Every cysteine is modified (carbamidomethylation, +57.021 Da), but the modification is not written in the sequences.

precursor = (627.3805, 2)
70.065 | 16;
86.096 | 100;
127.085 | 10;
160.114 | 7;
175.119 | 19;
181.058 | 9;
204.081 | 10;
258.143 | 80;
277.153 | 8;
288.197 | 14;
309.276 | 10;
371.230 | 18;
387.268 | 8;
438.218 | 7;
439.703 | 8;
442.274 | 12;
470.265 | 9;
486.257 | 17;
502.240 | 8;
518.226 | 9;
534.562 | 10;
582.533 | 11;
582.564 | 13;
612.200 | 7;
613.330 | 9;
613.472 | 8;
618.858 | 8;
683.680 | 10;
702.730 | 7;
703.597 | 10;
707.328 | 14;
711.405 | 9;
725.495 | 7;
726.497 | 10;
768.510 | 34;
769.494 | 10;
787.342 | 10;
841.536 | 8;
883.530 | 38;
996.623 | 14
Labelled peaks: imm P 70.065 | imm L/I 86.096 | y1 175.119 | b3 258.143 | y2 288.197 | b4 371.230 | y3 387.268 | y7²⁺ 442.274 | b5 486.257 | precursor-NH3²⁺ 618.858 | y6 768.510 | y7 883.530 | y8 996.623
Peptide: SGIIDPLK[+43.0058]VIR
Est. probability: 0.90
Modified residues: carbamylation on K8 | Formula: C56H100N16O16 | Calculated monoisotopic mass: 1252.7503 Da | Mass error: -3.1 ppm | Matched intensity: 60% | Backbone bonds with an ion: 6 of 10 | Protein match: Chaperonin CPN60-2 (L484_015157, W9SB24) | Neutral mass: 1252.746 Da

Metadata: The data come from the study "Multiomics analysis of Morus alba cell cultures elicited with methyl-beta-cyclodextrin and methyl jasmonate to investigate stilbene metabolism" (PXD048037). Organism(s): Morus alba. Sample conditions: material: suspension culture cells; extract: total protein, phenol extraction, tryptic digest. The sample was digested using trypsin. Instrument: 6550 iFunnel Q-TOF LC/MS, CID.